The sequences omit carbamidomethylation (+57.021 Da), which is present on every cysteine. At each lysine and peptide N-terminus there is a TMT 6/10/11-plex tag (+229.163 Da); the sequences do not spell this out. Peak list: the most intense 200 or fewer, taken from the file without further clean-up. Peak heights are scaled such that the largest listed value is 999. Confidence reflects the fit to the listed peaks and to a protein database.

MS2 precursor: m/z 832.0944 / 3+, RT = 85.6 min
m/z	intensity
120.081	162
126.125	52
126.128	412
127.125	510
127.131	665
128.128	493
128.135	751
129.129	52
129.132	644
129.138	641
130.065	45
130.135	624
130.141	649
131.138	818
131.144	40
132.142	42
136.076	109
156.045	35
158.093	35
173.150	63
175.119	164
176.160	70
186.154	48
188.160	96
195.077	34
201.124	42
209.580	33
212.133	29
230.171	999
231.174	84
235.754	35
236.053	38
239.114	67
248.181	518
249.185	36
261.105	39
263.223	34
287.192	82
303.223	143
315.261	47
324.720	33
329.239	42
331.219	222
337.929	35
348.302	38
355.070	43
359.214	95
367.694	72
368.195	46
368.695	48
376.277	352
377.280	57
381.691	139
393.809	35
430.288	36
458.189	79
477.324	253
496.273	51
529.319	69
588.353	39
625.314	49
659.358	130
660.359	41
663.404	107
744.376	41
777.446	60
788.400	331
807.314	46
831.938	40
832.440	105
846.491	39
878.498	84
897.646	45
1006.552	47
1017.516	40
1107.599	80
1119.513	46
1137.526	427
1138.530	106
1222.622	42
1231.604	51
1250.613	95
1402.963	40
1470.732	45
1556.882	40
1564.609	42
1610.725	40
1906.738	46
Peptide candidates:
#1 TPTSGDFSDLHTQTNWTK - firm
Elemental formula: C104[13C]8H170N26[15N]2O36; Theoretical neutral mass: 2493.2542 Da; Precursor mass error: +2.9 ppm; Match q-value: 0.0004; Source protein: NHS-like protein 1 (Nhsl1, Q8CAF4); Organism: Mus musculus; Observed mass: 2493.261 Da
Peak identities: 120.081 = Imm-F | 126.125 = reporter ion | 126.128 = reporter ion | 127.125 = reporter ion | 127.131 = reporter ion | 128.128 = reporter ion | 128.135 = reporter ion | 129.129 = reporter ion | 129.132 = reporter ion | 129.138 = reporter ion | 130.135 = reporter ion | 130.141 = reporter ion | 131.138 = reporter ion | 131.144 = reporter ion | 132.142 = reporter ion 13C | 230.171 = cleaved tag | 231.174 = cleaved tag 13C | 303.223 = a1 | 331.219 = b1 | 376.277 = y1 | 377.280 = y1 13C | 458.189 = PTSGD internal | 477.324 = y2 | 529.319 = b3 | 663.404 = y3 | 777.446 = y4 | 788.400 = b6 | 878.498 = y5 | 1006.552 = y6 | 1107.599 = y7 | 1119.513 = b9-H2O | 1137.526 = b9 | 1138.530 = b9 13C | 1222.622 = a10 | 1250.613 = b10

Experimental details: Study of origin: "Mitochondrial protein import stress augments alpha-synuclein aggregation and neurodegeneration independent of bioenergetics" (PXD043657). Species: Mus musculus. Proteins were cut into peptides with trypsin. What were the spectra measured on? Orbitrap Fusion Lumos.